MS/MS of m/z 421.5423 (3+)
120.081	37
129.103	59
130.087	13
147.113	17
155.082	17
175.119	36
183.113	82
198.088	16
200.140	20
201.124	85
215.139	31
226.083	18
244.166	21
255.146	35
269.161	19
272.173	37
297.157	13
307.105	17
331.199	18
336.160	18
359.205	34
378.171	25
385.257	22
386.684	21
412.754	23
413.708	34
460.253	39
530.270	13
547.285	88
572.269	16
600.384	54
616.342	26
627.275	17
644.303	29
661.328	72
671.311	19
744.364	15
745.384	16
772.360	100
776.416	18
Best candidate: none found

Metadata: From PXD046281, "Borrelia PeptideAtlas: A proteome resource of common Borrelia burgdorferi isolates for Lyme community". Taxonomy: Borreliella burgdorferi. Cultured spirochetes; membrane proteins enriched by surface biotinylation, total proteome fractionated by high pH reversed-phase chromatography; tryptic digests analysed by LC-MS/MS (Q Exactive and other instruments). Sample conditions: run type: fraction series; strain: B31-5A4; extract: total proteome, high pH reversed-phase fractionation; fraction: fraction 4.